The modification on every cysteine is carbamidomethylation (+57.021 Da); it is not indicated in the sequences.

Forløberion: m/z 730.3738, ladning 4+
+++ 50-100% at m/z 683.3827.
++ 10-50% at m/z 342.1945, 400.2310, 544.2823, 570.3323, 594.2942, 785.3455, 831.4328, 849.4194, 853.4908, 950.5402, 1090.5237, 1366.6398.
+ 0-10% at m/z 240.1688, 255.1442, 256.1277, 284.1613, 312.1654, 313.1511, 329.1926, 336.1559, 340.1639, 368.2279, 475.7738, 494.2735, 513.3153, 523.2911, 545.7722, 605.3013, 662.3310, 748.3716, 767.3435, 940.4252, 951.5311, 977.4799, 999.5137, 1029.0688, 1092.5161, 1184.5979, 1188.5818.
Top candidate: GPTGPIGPPGPAGQP[Oxidation]GDKGEGGAPGLP[Oxidation]GIAGPR, 30%; alternatively something else, 70%
Precursor neutral mass: 2917.466 Da
Fragment annotation: y2-NH3 255.1442 | b3 256.1277 | GLP[Oxidation] internal 284.1613 | y3-NH3 312.1654 | b4 313.1511 | y3 329.1926 | y7++ 342.1945 | y4 400.2310 | y10++ 475.7738 | y5 513.3153 | b6 523.2911 | y6 570.3323 | y7 683.3827 | b10 831.4328 | y9 853.4908 | y10 950.5402 | b12 999.5137 | b14 1184.5979

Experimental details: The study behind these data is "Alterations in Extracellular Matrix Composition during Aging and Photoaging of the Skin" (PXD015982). The sample analysed here came from Homo sapiens. Experimental condition: material: skin, inner arm (sun-protected); extract: insoluble ECM fraction (CNBr digest). The digest was prepared with trypsin. These spectra were measured on LTQ Orbitrap Velos.